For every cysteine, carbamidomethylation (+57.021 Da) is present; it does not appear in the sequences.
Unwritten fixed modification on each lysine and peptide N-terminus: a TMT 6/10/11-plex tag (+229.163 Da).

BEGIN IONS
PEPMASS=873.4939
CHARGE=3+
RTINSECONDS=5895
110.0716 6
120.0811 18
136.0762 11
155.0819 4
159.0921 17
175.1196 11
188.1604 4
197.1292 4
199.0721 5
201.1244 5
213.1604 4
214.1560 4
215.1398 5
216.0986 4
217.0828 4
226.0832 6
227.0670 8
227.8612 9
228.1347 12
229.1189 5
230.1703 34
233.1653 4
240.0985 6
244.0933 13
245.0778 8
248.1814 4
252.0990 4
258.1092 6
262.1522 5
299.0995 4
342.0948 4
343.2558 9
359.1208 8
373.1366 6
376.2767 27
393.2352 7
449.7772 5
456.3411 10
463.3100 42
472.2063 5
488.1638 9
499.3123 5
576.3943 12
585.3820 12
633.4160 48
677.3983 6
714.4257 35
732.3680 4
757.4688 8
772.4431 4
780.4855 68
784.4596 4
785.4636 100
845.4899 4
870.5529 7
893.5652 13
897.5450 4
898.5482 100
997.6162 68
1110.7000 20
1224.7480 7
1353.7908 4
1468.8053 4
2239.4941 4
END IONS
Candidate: LLEEAIVLNEDEQIFGLSK - 0.99
Calculated mass: 2617.4620 Da; Intensity explained: 83%; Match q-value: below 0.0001; Source protein: RH47216p (CG10220, A1Z9W2); Protein positions: 149-167; Protein's organism: Drosophila melanogaster; Order not shown by the fragments: E12-Q13
What each peak is: 120.0811 (Imm-F); 201.1244 (int(LS)); 213.1604 (int(IV)); 216.0986 (int(NE-28)); 217.0828 (int(ED-28)); 226.0832 (int(NE-18)); 227.0670 (int(ED-18)); 228.1347 (int(LN)); 230.1703 (intact tag); 240.0985 (int(EQ-18)); 244.0933 (int(NE)); 245.0778 (int(ED)); 258.1092 (int(EQ)); 343.2558 (b1); 359.1208 (int(NED)); 373.1366 (int(DEQ)); 376.2767 (y1); 456.3411 (b2); 463.3100 (y2); 472.2063 (int(LNED)); 488.1638 (int(NEDE)); 576.3943 (y3); 585.3820 (b3); 633.4160 (y4); 714.4257 (b4); 757.4688 (a5); 780.4855 (y5); 785.4636 (b5); 870.5529 (a6); 893.5652 (y6); 898.5482 (b6); 997.6162 (b7); 1110.7000 (b8); 1224.7480 (b9); 1353.7908 (b10); 1468.8053 (b11)

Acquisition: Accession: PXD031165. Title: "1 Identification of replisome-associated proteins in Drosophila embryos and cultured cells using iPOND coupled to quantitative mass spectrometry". The sample material stems from Drosophila melanogaster. Sample conditions: extract: iPOND streptavidin pull-down of EdU-labelled nascent chromatin; multiplexed conditions: EdU pulse and thymidine chase replicates. Proteolysis was carried out with trypsin. Fragmentation mode: HCD.